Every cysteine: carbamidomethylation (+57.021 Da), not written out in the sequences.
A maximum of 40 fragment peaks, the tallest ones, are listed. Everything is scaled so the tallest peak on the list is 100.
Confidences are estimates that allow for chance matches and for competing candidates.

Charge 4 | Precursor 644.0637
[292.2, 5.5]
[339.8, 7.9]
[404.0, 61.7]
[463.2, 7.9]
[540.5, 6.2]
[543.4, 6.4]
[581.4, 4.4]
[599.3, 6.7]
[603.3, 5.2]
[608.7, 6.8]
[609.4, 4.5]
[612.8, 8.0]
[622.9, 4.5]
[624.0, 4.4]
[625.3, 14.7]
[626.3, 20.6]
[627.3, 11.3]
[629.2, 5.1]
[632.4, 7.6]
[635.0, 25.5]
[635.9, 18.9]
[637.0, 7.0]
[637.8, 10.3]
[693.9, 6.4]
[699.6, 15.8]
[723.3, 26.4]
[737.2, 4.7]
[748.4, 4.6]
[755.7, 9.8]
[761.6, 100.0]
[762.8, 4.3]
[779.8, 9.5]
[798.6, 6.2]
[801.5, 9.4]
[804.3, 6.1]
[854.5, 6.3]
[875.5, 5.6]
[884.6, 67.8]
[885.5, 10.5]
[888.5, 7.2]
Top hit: YQDAGLHCLELGHTGDAGPHAVVR - 0.99
Formula: C110H169N35O35S
Calculated monoisotopic mass: 2572.2241 Da
Mass error: +0.6 ppm
Share of listed intensity explained: 55%
Bonds covered: 8 of 23
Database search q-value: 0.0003
Protein: Phosphoribosylformylglycinamidine synthase (PFAS, F7DW21)
Residues: 1024-1047
Order not fixed by the main ion series: Y1-Q2, G5-L11, H13-D16, A17-G18, H20-R24
Annotation: b2 292.2; y6 2+ 339.8; y8 2+ 404.0; y5 581.4; y12 2+ 608.7; y13 2+ 637.8; y20 3+ 699.6; y21 3+ 723.3; y22 3+ 761.6; b16 2+ 884.6

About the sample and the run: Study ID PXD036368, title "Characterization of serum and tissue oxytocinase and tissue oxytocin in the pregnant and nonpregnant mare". The sample is from Equus caballus. Digest: trypsin. Analysis was carried out on Orbitrap Fusion. Fragment tolerance: 0.5 m/z.